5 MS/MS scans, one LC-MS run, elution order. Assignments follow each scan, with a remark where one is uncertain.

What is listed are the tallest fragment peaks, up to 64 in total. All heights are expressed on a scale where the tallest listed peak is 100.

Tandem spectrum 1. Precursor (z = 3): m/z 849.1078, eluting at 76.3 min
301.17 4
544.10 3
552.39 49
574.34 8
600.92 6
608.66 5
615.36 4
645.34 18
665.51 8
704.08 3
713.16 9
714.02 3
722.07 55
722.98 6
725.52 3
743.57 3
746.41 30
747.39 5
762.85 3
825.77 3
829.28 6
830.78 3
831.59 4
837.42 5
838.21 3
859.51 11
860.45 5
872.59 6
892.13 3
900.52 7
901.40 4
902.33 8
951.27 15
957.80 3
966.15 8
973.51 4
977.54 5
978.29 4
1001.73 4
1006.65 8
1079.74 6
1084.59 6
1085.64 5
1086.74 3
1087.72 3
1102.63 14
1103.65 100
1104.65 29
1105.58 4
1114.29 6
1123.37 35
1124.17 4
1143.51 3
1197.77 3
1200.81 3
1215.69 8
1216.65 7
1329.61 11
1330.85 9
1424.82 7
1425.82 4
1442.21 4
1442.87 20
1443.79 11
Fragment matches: y3 = 301.17, y11^2+ = 552.39, y6 = 574.34, b6 = 615.36, y7 = 645.34, b12^2+ = 665.51, b13-H2O^2+ = 713.16, b13^2+ = 722.07, b7-H2O = 725.52, b7 = 743.57, y8 = 746.41, y8 M+1 = 747.39, y16^2+ = 837.42, y9 = 859.51, y9 M+1 = 860.45, b8 = 872.59, b16^2+ = 900.52, b17^2+ = 951.27, y18^2+ = 966.15, b18-H2O^2+ = 977.54, y19^2+ = 1001.73, y10 = 1006.65, b20^2+ = 1079.74, b10-H2O = 1084.59, b10 = 1102.63, y11 = 1103.65, y11 M+1 = 1104.65, b21^2+ = 1123.37, b11 = 1215.69, b12 = 1329.61, b13-H2O = 1424.82, b13 = 1442.87
Sequences that fit:
  IELSTAQESE[+14.0157]INLPFITADASGPK 65%
  IELSTAQE[+14.0157]SEINLPFITADASGPK 15%
The fragments leave the site open.

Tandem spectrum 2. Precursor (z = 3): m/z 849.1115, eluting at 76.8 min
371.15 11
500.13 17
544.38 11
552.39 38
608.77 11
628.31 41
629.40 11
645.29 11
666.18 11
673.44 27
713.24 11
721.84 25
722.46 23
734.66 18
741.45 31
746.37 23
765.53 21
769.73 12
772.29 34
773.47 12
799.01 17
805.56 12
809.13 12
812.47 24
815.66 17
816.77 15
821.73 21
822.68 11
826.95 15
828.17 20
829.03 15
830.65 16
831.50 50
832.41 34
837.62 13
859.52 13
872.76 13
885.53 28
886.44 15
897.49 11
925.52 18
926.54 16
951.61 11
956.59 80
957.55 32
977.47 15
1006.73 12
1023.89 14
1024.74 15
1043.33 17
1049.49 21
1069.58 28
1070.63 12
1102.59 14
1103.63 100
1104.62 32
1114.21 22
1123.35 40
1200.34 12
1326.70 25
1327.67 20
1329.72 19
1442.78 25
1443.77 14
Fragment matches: y4-NH3 = 371.15, y11^2+ = 552.39, y7-NH3 = 628.31, y7 = 645.29, y13^2+ = 666.18, b13^2+ = 721.84, y8 = 746.37, y16^2+ = 830.65, y9 = 859.52, b9-NH3 = 956.59, b9-NH3 M+1 = 957.55, y10 = 1006.73, b10 = 1102.59, y11 = 1103.63, y11 M+1 = 1104.62, b21-H2O^2+ = 1114.21, b21^2+ = 1123.35, b23^2+ = 1200.34, b12 = 1329.72, b13 = 1442.78
Sequences that fit:
  IE[+14.0157]LSTAQESEINLPFITADASGPK 20%
  IELSTAQE[+14.0157]SEINLPFITADASGPK 10%
The fragments leave the site open.

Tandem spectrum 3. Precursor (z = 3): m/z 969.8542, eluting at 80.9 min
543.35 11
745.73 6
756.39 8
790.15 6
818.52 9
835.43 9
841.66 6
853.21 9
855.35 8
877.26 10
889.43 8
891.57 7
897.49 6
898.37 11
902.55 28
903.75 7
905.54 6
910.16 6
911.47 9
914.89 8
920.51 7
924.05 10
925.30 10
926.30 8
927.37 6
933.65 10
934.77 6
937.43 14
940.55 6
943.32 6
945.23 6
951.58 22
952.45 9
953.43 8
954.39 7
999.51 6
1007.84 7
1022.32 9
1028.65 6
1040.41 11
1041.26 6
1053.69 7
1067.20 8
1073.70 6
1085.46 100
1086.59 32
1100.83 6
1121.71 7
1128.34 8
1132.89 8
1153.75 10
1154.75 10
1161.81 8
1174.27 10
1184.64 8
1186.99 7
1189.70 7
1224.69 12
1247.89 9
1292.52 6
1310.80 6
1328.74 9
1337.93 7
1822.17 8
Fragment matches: y9^2+ = 543.35, b7 = 756.39, b16^2+ = 790.15, b17^2+ = 818.52, b18-H2O^2+ = 853.21, y16^2+ = 877.26, y7 = 889.43, b9 = 898.37, b19-H2O^2+ = 902.55, b19^2+ = 911.47, b11 or y20^2+ = 1040.41, y21-H2O^2+ = 1067.20, y9 = 1085.46, y9 M+1 = 1086.59, b23-H2O^2+ = 1121.71, b12 = 1153.75, y10 = 1184.64, b13 = 1224.69, y24^2+ = 1247.89, y12 = 1328.74, b19 = 1822.17
Sequences that fit:
  AIDLVDEAAAALAIQIGSVPVEIDDLER with an M+1 precursor 90%
Bond coverage: 10 of 27

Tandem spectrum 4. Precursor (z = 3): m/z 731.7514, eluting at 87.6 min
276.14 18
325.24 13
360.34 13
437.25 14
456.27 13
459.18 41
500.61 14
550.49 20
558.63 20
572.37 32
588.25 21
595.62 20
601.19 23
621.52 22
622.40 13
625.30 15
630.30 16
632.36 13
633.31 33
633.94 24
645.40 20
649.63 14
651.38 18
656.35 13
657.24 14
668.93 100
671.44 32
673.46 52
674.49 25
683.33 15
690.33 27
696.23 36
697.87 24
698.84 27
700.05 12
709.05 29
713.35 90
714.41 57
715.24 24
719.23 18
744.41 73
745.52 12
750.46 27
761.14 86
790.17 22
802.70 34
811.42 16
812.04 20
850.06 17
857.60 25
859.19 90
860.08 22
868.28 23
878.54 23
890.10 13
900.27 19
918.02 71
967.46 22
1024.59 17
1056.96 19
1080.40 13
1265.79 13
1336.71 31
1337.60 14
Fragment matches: y3 = 360.34, b4 = 437.25, y4 = 459.18, b5 = 550.49, y5 = 572.37, b6 = 621.52, b12^2+ = 633.31, b13^2+ = 668.93, y6 = 673.46, y6 M+1 = 674.49, y7 = 744.41, y7 M+1 = 745.52, b7 = 750.46, b15^2+ = 761.14, b16-H2O^2+ = 802.70, b16^2+ = 811.42, y8 = 857.60, b17-H2O^2+ = 859.19, b17^2+ = 868.28, b12 = 1265.79, b13 = 1336.71, b13 M+1 = 1337.60
Sequences that fit:
  PLIIIAEDVDGEALATLVVNK 99%
Bond coverage: 11 of 20

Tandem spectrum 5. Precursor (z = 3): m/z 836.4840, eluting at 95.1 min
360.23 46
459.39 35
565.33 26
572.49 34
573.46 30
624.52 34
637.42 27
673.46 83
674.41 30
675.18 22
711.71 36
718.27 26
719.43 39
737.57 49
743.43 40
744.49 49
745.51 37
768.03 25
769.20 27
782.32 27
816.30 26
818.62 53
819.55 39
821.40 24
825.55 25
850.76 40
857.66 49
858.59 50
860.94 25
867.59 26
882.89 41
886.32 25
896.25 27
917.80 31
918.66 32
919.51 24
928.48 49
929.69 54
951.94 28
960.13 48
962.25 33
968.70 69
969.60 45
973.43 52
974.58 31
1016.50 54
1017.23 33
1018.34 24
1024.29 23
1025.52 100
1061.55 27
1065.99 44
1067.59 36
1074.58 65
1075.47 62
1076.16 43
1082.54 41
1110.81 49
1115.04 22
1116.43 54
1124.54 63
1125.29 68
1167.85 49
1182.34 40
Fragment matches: y3 = 360.23, y4 = 459.39, y5 = 572.49, b6 = 624.52, y6 = 673.46, y6 M+1 = 674.41, b7 = 737.57, y7 = 744.49, y8 = 857.66, y17^2+ = 886.32, y9 = 928.48, b19^2+ = 968.70, b21^2+ = 1074.58
Sequences that fit:
  TAKPLIIIAEDVD[+14.0157]GEALATLVVNK 25%
  TAKPLIIIAED[+14.0157]VDGEALATLVVNK 25%
  TAKPLIIIAE[+14.0157]DVDGEALATLVVNK 25%
  TAKPLIIIAEDVDGE[+14.0157]ALATLVVNK 15%
The fragments leave the site open.

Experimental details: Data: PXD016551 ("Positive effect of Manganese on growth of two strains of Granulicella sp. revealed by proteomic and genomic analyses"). The sample under study is from Granulicella sp. Sample conditions: strain: 5B5; genome: CP046444; material: cells (cytosolic protein extract); time: day 4 of growth; medium: PSYL5 medium. Enzymatic digestion was performed using trypsin. Peptides were fragmented with CID and the spectra were recorded on LTQ Orbitrap Velos. Fragment tolerance: 0.5 m/z.